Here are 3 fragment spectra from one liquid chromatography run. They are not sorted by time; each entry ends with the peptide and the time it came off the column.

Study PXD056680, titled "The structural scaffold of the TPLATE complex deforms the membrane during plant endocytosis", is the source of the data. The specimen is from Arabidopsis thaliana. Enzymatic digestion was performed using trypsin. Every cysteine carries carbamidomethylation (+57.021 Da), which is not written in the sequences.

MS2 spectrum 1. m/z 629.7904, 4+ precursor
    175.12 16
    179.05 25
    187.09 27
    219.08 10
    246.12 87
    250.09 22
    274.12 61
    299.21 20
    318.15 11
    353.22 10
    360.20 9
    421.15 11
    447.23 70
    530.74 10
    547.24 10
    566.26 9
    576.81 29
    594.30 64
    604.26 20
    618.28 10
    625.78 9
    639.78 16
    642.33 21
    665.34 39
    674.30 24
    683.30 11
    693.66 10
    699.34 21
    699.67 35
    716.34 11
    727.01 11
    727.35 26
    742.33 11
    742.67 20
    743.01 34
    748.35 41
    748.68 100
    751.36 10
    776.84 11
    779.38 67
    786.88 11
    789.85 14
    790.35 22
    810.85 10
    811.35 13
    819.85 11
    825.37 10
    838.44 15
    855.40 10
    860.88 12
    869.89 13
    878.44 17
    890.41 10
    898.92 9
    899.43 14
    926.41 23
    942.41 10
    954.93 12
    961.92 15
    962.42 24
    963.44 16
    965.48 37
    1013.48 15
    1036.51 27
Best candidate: SWM[+15.9949]AVESHAAEHQASVNAFSNAR 0.99
Peak identities:
| m/z | ion |
|---|---|
| 175.12 | y1 |
| 360.20 | y3 |
| 447.23 | y4 |
| 594.30 | y5 |
| 665.34 | y6 |
| 779.38 | y7 |
| 878.44 | y8 |
| 965.48 | y9 |
| 1036.51 | y10 |
| 751.36 | y14(2+) |
| 786.88 | y15(2+) |
| 855.40 | y16(2+) |
| 898.92 | y17(2+) |
| 963.44 | y18(2+) |
| 699.34 | y20(3+) |
| 748.35 | y21(3+) |
| 274.12 | b2 |
| 421.15 | b3 |
| 819.85 | b15(2+) |
| 926.41 | b17(2+) |
| 961.92 | b18(2+) |
| 890.41 | y17-NH3(2+) |
| 954.93 | y18-NH3(2+) |
| 810.85 | b15-H2O(2+) |
| 860.88 | b16-NH3(2+) |
| 246.12 | a2 |
| 219.08 | internal-M[+15.9949]A |
| 318.15 | internal-M[+15.9949]AV |
| 699.67 | y20(3+)+i |
| 748.68 | y21(3+)+i |
| 811.35 | b15-H2O(2+)+i |
| 962.42 | b18(2+)+i |
Eluted at 63.7 min

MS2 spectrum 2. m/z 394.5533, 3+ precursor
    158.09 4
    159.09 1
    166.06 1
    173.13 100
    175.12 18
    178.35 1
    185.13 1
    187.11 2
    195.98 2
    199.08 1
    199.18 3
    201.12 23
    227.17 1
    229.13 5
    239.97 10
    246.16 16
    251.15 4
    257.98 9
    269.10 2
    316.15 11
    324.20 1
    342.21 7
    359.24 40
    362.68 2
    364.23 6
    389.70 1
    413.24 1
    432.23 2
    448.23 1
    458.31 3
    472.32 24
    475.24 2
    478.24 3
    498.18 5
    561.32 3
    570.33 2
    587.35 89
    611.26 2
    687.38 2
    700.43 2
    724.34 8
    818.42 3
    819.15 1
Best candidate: ILHMNDVLAR 0.99
Peak identities:
| m/z | ion |
|---|---|
| 175.12 | y1 |
| 246.16 | y2 |
| 359.24 | y3 |
| 458.31 | y4 |
| 687.38 | y6 |
| 818.42 | y7 |
| 478.24 | y8(2+) |
| 227.17 | b2 |
| 364.23 | b3 |
| 724.34 | b6 |
| 362.68 | b6(2+) |
| 158.09 | y1-NH3 |
| 229.13 | y2-NH3 |
| 342.21 | y3-NH3 |
| 199.18 | a2 |
| 498.18 | internal-HMND |
Eluted at 65.2 min

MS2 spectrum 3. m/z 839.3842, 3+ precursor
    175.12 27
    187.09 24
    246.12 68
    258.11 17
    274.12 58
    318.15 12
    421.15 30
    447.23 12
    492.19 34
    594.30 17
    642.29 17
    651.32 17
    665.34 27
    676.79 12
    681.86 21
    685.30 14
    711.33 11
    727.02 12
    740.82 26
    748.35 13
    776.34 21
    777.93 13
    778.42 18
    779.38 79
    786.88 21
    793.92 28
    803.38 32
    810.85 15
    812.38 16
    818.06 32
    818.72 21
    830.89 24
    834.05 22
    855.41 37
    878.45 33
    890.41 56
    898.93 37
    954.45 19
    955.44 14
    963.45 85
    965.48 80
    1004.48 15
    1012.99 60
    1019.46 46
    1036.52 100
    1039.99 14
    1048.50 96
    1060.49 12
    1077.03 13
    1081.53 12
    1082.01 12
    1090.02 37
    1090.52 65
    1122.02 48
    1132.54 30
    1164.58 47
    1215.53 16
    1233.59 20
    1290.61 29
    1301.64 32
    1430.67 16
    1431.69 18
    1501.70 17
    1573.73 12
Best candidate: SWM[+15.9949]AVESHAAEHQASVNAFSNAR 0.99
Peak identities:
| m/z | ion |
|---|---|
| 175.12 | y1 |
| 447.23 | y4 |
| 594.30 | y5 |
| 665.34 | y6 |
| 779.38 | y7 |
| 878.45 | y8 |
| 965.48 | y9 |
| 1036.52 | y10 |
| 1164.58 | y11 |
| 1301.64 | y12 |
| 651.32 | y12(2+) |
| 1430.67 | y13 |
| 1501.70 | y14 |
| 786.88 | y15(2+) |
| 855.41 | y16(2+) |
| 898.93 | y17(2+) |
| 963.45 | y18(2+) |
| 1012.99 | y19(2+) |
| 1048.50 | y20(2+) |
| 1122.02 | y21(2+) |
| 748.35 | y21(3+) |
| 274.12 | b2 |
| 421.15 | b3 |
| 492.19 | b4 |
| 1215.53 | b11 |
| 676.79 | b12(2+) |
| 740.82 | b13(2+) |
| 776.34 | b14(2+) |
| 890.41 | y17-NH3(2+) |
| 954.45 | y18-H2O(2+) |
| 1004.48 | y19-NH3(2+) |
| 1039.99 | y20-NH3(2+) |
| 1090.02 | y21-CH4SO(2+) |
| 810.85 | b15-H2O(2+) |
| 246.12 | a2 |
| 818.06 | precursor-CH4SO(3+) |
| 318.15 | internal-M[+15.9949]AV |
| 1090.52 | y21-CH4SO(2+)+i |
Eluted at 64.2 min